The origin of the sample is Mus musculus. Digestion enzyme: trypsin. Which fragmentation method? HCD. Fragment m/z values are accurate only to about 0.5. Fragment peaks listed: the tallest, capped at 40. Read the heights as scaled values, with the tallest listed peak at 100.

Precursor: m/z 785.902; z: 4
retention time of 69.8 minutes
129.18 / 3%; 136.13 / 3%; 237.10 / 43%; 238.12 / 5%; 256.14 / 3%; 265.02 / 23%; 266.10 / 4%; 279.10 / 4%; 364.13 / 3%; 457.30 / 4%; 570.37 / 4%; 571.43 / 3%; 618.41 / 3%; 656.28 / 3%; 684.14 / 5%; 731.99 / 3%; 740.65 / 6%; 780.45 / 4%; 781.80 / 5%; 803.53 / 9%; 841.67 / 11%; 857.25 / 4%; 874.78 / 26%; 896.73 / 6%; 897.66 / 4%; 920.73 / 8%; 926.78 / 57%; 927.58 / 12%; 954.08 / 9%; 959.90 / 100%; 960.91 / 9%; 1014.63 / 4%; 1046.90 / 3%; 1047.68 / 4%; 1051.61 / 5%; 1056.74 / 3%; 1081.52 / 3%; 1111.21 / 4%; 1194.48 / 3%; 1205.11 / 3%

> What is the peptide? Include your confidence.
TYVGVVDGEKEGDSPQLMAIMNHVLGPRK (prob. 99%)

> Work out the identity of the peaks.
[(129.18, "y1-18"), (136.13, "imm(Y)"), (237.10, "a2"), (265.02, "b2"), (364.13, "b3"), (457.30, "y4"), (570.37, "y5"), (684.14, "y12^2+"), (740.65, "y13^2+"), (803.53, "y22^3+"), (841.67, "y23^3+"), (874.78, "y24^3+"), (896.73, "y16^2+"), (920.73, "y8 or y26-18^3+"), (926.78, "y26^3+"), (959.90, "y27^3+"), (1051.61, "y9")]

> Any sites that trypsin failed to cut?
Total missed: 2 (after K10 and R28).